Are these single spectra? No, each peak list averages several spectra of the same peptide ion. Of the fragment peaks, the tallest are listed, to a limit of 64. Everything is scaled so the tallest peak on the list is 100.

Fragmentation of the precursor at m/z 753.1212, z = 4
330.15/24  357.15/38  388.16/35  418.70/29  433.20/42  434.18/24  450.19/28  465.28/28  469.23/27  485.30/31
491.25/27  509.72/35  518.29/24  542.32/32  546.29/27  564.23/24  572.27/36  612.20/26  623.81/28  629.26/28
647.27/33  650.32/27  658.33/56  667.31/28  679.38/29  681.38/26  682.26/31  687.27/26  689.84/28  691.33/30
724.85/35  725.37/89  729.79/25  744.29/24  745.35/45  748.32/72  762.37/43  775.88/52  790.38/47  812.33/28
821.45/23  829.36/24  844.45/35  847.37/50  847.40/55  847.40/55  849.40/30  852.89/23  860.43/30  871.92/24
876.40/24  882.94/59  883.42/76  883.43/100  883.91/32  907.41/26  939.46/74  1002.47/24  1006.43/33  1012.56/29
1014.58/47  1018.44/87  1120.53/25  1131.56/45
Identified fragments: 388.16 int. NIC[Carbamidomethyl]; 469.23 b5-H2O; 485.30 y5; 542.32 y6; 629.26 b6-H2O; 647.27 b6; 679.38 y7; 724.85 y14^2+; 748.32 b7; 790.38 y15^2+; 883.42 y17^2+; 883.91 y17^2+ isotope; 1012.56 y10; 1018.44 b10; 1131.56 b11
Proposed peptides:
1) ATSNIC[Carbamidomethyl]TAQALLAN[Deamidated]MAAMYAVYHGPAGLK [0.80]
2) ATSNIC[Carbamidomethyl]TAQ[Deamidated]ALLANMAAMYAVYHGPAGLK [0.10]

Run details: The sample analysed here came from Zea mays. How were the ions fragmented? By CID.